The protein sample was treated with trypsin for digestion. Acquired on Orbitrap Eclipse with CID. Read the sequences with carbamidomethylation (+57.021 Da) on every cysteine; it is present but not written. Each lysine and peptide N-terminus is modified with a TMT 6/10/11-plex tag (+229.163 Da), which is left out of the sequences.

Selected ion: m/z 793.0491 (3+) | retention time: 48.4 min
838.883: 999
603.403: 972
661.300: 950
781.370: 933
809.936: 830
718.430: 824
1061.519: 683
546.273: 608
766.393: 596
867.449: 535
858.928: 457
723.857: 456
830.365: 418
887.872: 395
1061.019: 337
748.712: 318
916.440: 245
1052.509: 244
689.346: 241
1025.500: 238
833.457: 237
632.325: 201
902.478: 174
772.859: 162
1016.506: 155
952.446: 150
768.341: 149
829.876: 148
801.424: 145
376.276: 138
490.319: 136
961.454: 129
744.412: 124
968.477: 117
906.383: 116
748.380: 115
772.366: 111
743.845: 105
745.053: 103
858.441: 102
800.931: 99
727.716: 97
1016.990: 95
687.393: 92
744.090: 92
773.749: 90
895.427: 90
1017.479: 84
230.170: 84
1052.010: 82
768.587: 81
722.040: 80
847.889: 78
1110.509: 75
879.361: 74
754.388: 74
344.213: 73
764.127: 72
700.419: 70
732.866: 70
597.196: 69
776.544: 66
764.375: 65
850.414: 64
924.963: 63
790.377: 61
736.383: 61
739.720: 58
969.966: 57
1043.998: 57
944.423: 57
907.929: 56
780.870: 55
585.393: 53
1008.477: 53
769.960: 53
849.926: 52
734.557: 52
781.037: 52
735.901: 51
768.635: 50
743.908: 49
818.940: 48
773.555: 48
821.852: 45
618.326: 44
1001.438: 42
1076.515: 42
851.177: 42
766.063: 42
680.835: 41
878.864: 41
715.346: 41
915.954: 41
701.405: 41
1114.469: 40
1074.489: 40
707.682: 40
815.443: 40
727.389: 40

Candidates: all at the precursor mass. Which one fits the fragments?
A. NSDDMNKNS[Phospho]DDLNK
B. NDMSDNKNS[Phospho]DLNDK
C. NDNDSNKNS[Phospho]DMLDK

(A)
Matched b and y ions stand at 18 for A, 12 for B and 6 for C.

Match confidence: 0.99
Peak identities:
- whole tag, 230.170
- b1, 344.213
- y1, 376.276
- y2, 490.319
- b3, 546.273
- y3-18, 585.393
- y3, 603.403
- b7^2, 632.325
- b4, 661.300
- b8-17^2, 680.835
- y8-98^2, 687.393
- b8^2, 689.346
- y4-18, 700.419
- y4-17, 701.405
- y4, 718.430
- b9-98^2, 723.857
- y8^2, 736.383
- y9-98^2, 744.412
- b10-98^2, 781.370
- y10-98^2, 809.936
- y5-18, 815.443
- b10-17^2, 821.852
- b10^2, 830.365
- y5, 833.457
- b11-98^2, 838.883
- y10-18^2, 849.926
- y10-17^2, 850.414
- y10^2, 858.928
- y11-98^2, 867.449
- b11-18^2, 878.864
- b11-17^2, 879.361
- b11^2, 887.872
- b12-98^2, 895.427
- y6-98, 902.478
- b6, 906.383
- y11-17^2, 907.929
- y11^2, 916.440
- y12-98^2, 924.963
- b12^2, 944.423
- b13-98^2, 952.446
- y13-98^2, 968.477
- b13^2, 1001.438